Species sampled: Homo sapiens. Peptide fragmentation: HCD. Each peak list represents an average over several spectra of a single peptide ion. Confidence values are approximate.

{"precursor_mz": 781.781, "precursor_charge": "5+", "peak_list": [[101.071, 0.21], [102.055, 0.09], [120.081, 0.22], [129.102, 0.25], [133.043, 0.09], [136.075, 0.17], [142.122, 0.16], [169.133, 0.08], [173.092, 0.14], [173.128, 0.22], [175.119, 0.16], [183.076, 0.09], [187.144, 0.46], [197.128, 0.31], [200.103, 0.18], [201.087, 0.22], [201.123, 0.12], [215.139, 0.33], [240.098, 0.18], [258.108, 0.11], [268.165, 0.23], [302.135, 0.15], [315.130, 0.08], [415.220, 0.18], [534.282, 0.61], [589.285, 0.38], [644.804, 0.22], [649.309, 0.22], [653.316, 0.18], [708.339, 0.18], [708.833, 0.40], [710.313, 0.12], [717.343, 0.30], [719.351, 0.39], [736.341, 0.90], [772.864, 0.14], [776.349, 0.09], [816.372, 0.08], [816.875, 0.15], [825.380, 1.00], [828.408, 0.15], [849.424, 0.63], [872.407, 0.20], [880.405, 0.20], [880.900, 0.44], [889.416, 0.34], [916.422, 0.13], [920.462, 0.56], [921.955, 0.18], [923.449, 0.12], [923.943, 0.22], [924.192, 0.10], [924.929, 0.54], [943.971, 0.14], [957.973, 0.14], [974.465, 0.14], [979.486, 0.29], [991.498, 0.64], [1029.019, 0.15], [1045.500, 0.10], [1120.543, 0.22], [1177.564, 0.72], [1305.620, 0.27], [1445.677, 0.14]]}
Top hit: LTAEVENAKC[Carbamidomethyl]QNSKLEAAVAQSEQQGEAALSDARC[Carbamidomethyl]K (high)
PTMs: carbamidomethylation on C10 and carbamidomethylation on C35 | Matched intensity: 86%
Peak labels:
  101.071 imm(Q)
  102.055 imm(E)
  129.102 y1-H2O
  133.043 imm(C(cam))
  173.092 internal TA
  173.128 internal LS-CO
  183.076 internal AE-H2O
  187.144 a2
  197.128 b2-H2O
  200.103 internal AQ
  201.087 internal AE
  201.123 internal LS
  215.139 b2
  240.098 internal EQ-H2O
  258.108 internal EQ
  268.165 b3-H2O
  302.135 internal TAE
  315.130 internal ENA
  415.220 b4
  534.282 y4
  589.285 y11 2+
  644.804 y12-NH3 2+
  649.309 y5
  653.316 y12 2+
  708.339 y13-H2O 2+
  708.833 y13-NH3 2+
  717.343 y13 2+
  736.341 y6
  772.864 y14-H2O 2+
  816.372 y15-H2O 2+
  816.875 y15-NH3 2+
  825.380 y15 2+
  828.408 b8
  849.424 y7
  880.405 y16-H2O 2+
  880.900 y16-NH3 2+
  889.416 y16 2+
  916.422 y17-NH3 2+
  920.462 y8
  924.929 y17 2+
  943.971 b17 2+
  974.465 y18 2+
  979.486 b18 2+
  991.498 y9
  1029.019 b19 2+
  1045.500 y20 2+
  1120.543 y10
  1177.564 y11
  1305.620 y12
  1445.677 b13